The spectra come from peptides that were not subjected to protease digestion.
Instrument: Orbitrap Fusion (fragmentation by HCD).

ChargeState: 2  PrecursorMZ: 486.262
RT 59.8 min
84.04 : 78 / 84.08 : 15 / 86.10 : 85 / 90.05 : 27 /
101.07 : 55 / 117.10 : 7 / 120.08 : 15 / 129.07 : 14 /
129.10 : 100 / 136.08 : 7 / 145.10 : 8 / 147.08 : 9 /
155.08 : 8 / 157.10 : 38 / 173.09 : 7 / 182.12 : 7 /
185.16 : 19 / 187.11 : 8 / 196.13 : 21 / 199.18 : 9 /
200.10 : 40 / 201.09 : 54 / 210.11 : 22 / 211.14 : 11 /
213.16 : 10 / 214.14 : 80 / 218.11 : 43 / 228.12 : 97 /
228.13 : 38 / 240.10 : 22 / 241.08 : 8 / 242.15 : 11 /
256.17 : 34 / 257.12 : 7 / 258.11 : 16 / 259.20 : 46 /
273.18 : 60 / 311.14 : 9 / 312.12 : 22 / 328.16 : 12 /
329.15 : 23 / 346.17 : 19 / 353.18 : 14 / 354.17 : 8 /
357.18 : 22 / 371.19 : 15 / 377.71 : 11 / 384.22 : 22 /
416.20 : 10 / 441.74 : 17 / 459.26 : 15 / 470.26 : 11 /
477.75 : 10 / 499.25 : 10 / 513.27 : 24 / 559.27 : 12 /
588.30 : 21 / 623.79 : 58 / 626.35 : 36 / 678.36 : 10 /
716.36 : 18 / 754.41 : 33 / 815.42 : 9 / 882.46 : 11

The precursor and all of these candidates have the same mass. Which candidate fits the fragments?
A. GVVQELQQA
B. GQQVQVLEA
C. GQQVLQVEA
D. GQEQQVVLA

Select A (GVVQELQQA).

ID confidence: secure, 99%
Matched peaks:
- 90.05: y1
- 218.11: y2
- 346.17: y3
- 459.26: y4
- 588.30: y5
- 716.36: y6
- 815.42: y7
- 157.10: b2
- 256.17: b3
- 384.22: b4
- 513.27: b5
- 626.35: b6
- 754.41: b7
- 882.46: b8
- 200.10: y2-H2O
- 201.09: y2-NH3
- 328.16: y3-H2O
- 329.15: y3-NH3
- 129.10: a2
- 477.75: precursor-NH3²⁺
- 353.18: int QEL-H2O
- 357.18: int VQE
- 371.19: int QEL
- 470.26: int VQEL
- 499.25: int QELQ
- 84.04: E-H2O immonium
- 86.10: L/I immonium
- 101.07: Q immonium